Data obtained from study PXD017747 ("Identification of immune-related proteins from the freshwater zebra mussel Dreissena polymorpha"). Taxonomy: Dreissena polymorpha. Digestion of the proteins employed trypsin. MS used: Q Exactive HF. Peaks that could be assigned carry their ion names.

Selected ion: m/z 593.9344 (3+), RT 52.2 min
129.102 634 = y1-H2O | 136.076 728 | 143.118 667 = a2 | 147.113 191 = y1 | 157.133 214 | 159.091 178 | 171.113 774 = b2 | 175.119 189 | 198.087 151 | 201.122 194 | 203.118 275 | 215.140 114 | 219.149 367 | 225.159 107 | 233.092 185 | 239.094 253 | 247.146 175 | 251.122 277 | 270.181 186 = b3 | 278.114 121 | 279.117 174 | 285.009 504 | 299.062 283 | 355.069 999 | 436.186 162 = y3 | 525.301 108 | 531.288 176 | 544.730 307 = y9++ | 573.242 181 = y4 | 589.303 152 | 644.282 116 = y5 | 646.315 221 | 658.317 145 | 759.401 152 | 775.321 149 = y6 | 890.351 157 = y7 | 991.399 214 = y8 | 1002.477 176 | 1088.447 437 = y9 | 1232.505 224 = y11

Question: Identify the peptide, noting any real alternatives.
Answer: AVVFMGSPTDMAHC[Carbamidomethyl]EK
Certainty: 0.99

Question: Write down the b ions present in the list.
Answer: b2 and b3.

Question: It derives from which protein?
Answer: PurE domain-containing protein (DPMN_107714, A0A9D4QK77), residues 266 to 281.

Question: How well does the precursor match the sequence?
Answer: Referenced to the computed m/z of 593.9336, the error is +1.3 ppm.